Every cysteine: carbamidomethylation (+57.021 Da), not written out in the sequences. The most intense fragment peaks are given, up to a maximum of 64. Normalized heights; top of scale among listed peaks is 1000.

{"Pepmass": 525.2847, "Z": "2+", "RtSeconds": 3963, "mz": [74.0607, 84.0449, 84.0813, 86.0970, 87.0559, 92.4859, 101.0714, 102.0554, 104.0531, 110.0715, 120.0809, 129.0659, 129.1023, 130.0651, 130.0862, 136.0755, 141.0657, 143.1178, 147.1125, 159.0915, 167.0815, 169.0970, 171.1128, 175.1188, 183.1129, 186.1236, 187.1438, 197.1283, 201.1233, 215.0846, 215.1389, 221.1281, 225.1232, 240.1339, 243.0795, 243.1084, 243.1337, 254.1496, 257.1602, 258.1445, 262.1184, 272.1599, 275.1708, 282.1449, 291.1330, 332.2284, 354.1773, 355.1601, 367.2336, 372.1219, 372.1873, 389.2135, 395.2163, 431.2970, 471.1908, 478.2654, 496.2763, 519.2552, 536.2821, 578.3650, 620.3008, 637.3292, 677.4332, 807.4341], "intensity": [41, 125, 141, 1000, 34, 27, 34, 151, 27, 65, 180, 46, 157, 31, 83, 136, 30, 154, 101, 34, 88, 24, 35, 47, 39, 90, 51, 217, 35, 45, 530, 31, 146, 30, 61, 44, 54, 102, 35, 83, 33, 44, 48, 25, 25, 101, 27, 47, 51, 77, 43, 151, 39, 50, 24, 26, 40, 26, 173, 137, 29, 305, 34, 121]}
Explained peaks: 86.0970 is imm. L/I, 215.1389 is a2, 637.3292 is y5, 120.0809 is imm. F, 536.2821 is y4, 129.1023 is y1-H2O, 143.1178 is LG-CO internal, 102.0554 is a1, 389.2135 is y3, 225.1232 is b2-H2O, 84.0813 is imm. K-NH3, 84.0449 is imm. E-H2O, 807.4341 is y7, 147.1125 is y1, 130.0862 is y1-NH3, 258.1445 is y2-NH3, 243.1337 is b2, 275.1708 is y2, 272.1599 is a3, 243.1084 is NQ internal, 372.1873 is y3-NH3, 74.0607 is imm. T, 496.2763 is b5-H2O, 395.2163 is y7-H2O++, 257.1602 is y2-H2O, 171.1128 is LG internal, 87.0559 is imm. N, 101.0714 is imm. Q, 262.1184 is FN internal, 620.3008 is y5-NH3, 519.2552 is y4-NH3, 282.1449 is b3-H2O
Potential peptides:
#1 ELGLTFNQK, 99%
Formula: C47H76N12O15 | Precursor error: -0.4 ppm | Share of listed intensity explained: 69% | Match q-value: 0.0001 | Measured neutral mass: 1048.555 Da | Order not fixed by the main ion series: E1-L2, G3-L4

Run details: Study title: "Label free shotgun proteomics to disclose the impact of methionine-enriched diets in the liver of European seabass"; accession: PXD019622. The sample is from Dicentrarchus labrax. Sample conditions: material: liver; time: 85 days of feeding. Protease: trypsin. The peptides were measured on Q Exactive.